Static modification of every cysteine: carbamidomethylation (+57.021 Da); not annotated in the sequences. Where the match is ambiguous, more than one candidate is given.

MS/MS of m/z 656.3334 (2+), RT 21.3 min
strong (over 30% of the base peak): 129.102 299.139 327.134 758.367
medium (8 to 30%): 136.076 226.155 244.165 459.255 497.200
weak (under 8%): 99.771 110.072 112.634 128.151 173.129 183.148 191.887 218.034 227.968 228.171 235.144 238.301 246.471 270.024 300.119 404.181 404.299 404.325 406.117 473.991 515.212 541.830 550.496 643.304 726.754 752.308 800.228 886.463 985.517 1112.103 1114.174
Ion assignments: y2 at 244.165, y4 at 459.255, y7 at 758.367, y8 at 886.463, b2 at 327.134, y1-H2O at 129.102, y2-H2O at 226.155, y6-H2O at 643.304, a2 at 299.139, internal VK at 228.171, internal PSD at 300.119, internal PSDSQ at 515.212, imm(Y) at 136.076
Peptide call: YYVKPSDSQPK
Conf.: very strong, 99%
Alternatives: n/a
Modified residues: none
Elemental formula: C60H90N14O19
Theoretical neutral mass: 1310.6507 Da
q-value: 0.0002
From protein: Putative centaurin alpha (A0A3Q0KKI3)
Position in protein: 174-184
Protein's organism: Schistosoma mansoni
Neutral mass: 1310.652 Da
Order not shown by the fragments: P5-D7, S8-Q9, P10-K11

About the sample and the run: Material from Schistosoma mansoni was analysed. The sample: material: esophageal fragment; time: adult, 45 days after mouse infection. The digestion used trypsin.